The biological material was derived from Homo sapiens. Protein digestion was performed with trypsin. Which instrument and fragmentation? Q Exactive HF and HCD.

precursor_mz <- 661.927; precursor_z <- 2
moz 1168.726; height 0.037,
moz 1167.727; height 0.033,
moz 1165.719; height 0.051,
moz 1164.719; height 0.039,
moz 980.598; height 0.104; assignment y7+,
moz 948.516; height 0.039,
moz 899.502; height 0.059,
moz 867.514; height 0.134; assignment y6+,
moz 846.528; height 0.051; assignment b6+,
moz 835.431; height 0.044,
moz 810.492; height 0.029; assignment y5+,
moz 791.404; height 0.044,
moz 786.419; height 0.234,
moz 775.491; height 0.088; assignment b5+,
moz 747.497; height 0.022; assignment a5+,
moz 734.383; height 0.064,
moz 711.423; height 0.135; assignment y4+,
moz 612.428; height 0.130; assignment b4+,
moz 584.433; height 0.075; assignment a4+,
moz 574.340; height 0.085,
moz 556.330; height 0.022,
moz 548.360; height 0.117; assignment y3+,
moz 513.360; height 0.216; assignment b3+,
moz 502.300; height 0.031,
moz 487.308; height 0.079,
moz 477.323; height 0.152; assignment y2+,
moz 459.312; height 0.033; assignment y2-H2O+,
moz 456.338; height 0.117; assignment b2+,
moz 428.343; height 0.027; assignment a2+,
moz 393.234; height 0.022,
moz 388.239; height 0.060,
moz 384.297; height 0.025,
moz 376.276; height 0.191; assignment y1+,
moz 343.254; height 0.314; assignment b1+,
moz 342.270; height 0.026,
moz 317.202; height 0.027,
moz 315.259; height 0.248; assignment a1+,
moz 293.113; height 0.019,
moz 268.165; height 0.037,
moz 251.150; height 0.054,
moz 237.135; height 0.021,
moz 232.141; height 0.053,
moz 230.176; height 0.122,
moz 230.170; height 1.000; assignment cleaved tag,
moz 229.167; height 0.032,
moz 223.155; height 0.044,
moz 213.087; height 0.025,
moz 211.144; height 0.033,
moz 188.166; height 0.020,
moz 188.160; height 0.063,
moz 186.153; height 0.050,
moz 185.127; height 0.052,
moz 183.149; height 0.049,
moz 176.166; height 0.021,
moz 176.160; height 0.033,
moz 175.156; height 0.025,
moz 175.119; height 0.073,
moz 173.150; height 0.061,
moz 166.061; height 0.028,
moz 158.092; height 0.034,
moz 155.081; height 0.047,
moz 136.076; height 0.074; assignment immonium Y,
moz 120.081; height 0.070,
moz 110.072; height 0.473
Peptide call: [TMT6plex]-IIGVYATK[TMT6plex]
Match probability: 99%
Mods: a TMT 6/10/11-plex tag on the N-terminus and a TMT 6/10/11-plex tag on K8; Calculated mass: 1321.8375 Da; Matched intensity: 56%; Cleavages seen: 7 of 7; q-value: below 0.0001; Source protein: BTB/POZ domain-containing protein KCTD18 (KCTD18, Q6PI47); Neutral mass: 1321.839 Da; Order taken from the database: none
Likely co-fragmented peptide: [TMT6plex]-SAVSPDLHITPIYEGR, charge 3, m/z 662.03; its peaks: 175.119: y1+, 232.141: y2+, 388.239: b2+, 487.308: b3+, 574.340: b4+, 734.383: y6+, 786.419: b6+, 835.431: y7+, 899.502: b7+, 948.516: y8+